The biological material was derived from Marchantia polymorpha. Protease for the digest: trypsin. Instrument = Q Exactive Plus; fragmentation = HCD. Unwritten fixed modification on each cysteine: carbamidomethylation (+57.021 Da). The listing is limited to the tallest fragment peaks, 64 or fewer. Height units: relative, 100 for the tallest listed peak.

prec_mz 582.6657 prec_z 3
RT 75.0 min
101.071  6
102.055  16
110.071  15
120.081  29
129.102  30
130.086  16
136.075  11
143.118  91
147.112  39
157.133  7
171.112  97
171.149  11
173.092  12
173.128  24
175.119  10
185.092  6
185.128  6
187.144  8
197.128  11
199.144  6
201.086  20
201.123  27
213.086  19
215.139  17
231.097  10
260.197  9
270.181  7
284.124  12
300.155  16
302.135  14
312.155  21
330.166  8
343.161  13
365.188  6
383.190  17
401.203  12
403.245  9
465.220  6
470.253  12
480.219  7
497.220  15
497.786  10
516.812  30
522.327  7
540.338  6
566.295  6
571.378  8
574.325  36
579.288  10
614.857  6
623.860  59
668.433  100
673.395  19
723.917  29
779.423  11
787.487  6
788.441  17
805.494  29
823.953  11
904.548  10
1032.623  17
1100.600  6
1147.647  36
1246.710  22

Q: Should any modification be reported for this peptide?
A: No modification to report.

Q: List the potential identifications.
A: VAETVVDGAVHPPTLLK
Estimated probability: 99%

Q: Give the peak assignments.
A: immonium E 102.055, immonium H 110.071, y1-18 129.102, y1-17 130.086, a2 143.118, y1 147.112, b2 171.112, internal-VV-28 171.149, internal-AE-28 173.092, internal-TV-28 173.128, y3(2+) 187.144, internal-TL-18 197.128, internal-VV 199.144, internal-AE 201.086, internal-TV 201.123, internal-ET-18 213.086, internal-TL 215.139, internal-ET 231.097, y2 260.197, internal-AET-18 284.124, b3 300.155, internal-AET 302.135, internal-ETV-18 312.155, internal-ETV 330.166, internal-VDGA 343.161, b4-18 383.190, b4 401.203, y7(2+) 403.245, y10(2+) 516.812, internal-PPTLL 522.327, y5 571.378, y11(2+) 574.325, y12-18(2+) 614.857, y12(2+) 623.860, y6 668.433, y13(2+) 673.395, y14(2+) 723.917, y15-18(2+) 779.423, y7-18 787.487, y15(2+) 788.441, y7 805.494, y16(2+) 823.953, y8 904.548, y10 1032.623, y11 1147.647, y12 1246.710

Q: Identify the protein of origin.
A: PSP proline-rich domain-containing protein (AXG93_2145s1220, A0A176VZJ5), residues 145 to 161; the same sequence is also encoded elsewhere (other genes: 1).

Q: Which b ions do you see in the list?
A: b2, b3 and b4.

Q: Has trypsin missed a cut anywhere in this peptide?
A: No.